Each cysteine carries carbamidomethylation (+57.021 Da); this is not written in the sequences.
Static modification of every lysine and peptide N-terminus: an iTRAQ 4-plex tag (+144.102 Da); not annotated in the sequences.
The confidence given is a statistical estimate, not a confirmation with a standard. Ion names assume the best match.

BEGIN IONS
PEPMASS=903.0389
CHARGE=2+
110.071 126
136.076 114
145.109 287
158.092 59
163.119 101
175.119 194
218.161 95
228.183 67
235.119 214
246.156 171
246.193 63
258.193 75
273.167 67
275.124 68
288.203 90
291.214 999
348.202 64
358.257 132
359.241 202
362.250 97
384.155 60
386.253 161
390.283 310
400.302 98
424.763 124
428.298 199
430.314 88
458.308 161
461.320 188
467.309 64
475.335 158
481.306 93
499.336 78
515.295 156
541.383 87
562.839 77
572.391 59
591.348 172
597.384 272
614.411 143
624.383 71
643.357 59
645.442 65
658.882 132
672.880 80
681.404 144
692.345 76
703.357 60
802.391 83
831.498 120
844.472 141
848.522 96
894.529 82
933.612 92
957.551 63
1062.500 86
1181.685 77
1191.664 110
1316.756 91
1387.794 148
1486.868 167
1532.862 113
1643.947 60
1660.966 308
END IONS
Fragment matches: 291.214 [y1], 390.283 [y2], 461.320 [y3], 624.383 [y4], 681.404 [y5], 844.472 [y6], 957.551 [y7], 1191.664 [y9], 246.156 [b1], 359.241 [b2], 458.308 [b3], 614.411 [b4], 848.522 [b6], 424.763 [b6 2+], 481.306 [b7 2+], 562.839 [b8 2+], 1181.685 [b9], 591.348 [b9 2+], 672.880 [b10 2+], 597.384 [b4-NH3], 831.498 [b6-NH3], 218.161 [a1], 430.314 [a3], 894.529 [p-NH3 2+], 235.119 [internal-PH], 348.202 [internal-PHI], 384.155 [internal-YGY], 110.071 [imm H], 136.076 [imm Y], 145.109 [intact tag]
Top candidate: TLVRPHIYGYAVK
Reliability: confident
Calculated mass: 1804.0603 Da
Mass error: +1.6 ppm
Share of listed intensity explained: 58%
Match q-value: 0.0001
Measured neutral mass: 1804.063 Da
Stretches of unproven order: P5-H6

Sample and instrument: Sample: Mus musculus. Recorded for this sample: material: sperm; itraq mix: Cmtm4 knockout and wild type. Proteolysis: trypsin. Instrument = Q Exactive.